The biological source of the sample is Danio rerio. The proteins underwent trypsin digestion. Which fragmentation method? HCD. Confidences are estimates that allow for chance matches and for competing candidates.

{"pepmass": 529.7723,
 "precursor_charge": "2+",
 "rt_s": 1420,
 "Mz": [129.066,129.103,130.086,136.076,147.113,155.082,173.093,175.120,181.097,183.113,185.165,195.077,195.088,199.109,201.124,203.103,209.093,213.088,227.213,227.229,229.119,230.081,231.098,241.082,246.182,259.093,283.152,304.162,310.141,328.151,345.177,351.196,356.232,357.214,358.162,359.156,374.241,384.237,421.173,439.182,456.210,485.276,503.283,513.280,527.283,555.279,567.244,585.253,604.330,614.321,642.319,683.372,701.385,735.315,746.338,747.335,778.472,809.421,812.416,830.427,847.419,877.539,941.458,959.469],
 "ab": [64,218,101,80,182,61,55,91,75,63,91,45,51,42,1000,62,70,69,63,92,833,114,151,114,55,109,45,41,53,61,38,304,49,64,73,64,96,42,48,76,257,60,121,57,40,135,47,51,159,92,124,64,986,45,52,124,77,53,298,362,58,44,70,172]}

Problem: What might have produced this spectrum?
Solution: VEEPTEQVK
How sure: 99%
Close rivals: none in contention

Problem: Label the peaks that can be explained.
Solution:
* 147.113 = y1+
* 246.182 = y2+
* 374.241 = y3+
* 503.283 = y4+
* 604.330 = y5+
* 701.385 = y6+
* 351.196 = y6++
* 830.427 = y7+
* 959.469 = y8+
* 229.119 = b2+
* 358.162 = b3+
* 129.103 = y1-H2O+
* 130.086 = y1-NH3+
* 356.232 = y3-H2O+
* 357.214 = y3-NH3+
* 485.276 = y4-H2O+
* 683.372 = y6-H2O+
* 812.416 = y7-H2O+
* 941.458 = y8-H2O+
* 201.124 = a2+
* 181.097 = internal-PT-H2O
* 199.109 = internal-PT
* 203.103 = internal-TE-CO
* 213.088 = internal-TE-H2O
* 231.098 = internal-TE
* 241.082 = internal-EE-H2O
* 259.093 = internal-EE
* 310.141 = internal-EPT-H2O
* 328.151 = internal-EPT
* 359.156 = internal-TEQ
* 456.210 = internal-PTEQ
* 555.279 = internal-PTEQV

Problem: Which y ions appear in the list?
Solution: y1, y2, y3, y4, y5, y6, y7 and y8.

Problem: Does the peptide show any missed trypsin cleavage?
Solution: None.

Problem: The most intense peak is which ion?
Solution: At m/z 201.124: a2+, corresponding to the first 2 residues (VE), charge 1+, minus CO.